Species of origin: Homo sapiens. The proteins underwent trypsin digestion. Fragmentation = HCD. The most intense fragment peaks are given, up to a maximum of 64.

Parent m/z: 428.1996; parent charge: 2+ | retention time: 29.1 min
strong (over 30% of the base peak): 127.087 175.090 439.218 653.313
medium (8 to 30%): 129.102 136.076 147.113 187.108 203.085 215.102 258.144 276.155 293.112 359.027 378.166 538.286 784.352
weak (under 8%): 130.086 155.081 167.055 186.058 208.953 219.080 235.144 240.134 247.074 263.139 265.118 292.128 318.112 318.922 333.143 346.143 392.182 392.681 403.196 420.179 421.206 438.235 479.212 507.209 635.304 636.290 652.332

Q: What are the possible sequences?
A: AMDVYQ(deam)K [99%]

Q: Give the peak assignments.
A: y1 +K 147.113 | y2 +Q(deam) 276.155 | y3 +Y 439.218 | y4 +V 538.286 | y5 +D 653.313 | y6 +M 784.352 | y6^2 392.681 | b2 +AM 203.085 | b3 +D 318.112 | y1-H2O 129.102 | y1-NH3 130.086 | y2-H2O 258.144 | y3-H2O 421.206 | y5-H2O 635.304 | y5-NH3 636.290 | a2 175.090 | internal DV-CO 187.108 | internal DV 215.102 | internal MD-CO 219.080 | internal VY-CO 235.144 | internal MD 247.074 | internal VY 263.139 | internal YQ(deam)-CO 265.118 | internal YQ(deam) 293.112 | internal MDV 346.143 | internal DVY 378.166 | internal VYQ(deam) 392.182 | internal DVYQ(deam) 507.209 | Imm-Y 136.076

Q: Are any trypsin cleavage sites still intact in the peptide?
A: The peptide contains none.

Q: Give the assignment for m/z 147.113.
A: Ion: y1. m/z: 147.113. Corresponds to the last residue (K), charge 1+.

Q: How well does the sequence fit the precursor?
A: Using the theoretical m/z of 428.1995, one obtains an error of +0.3 ppm.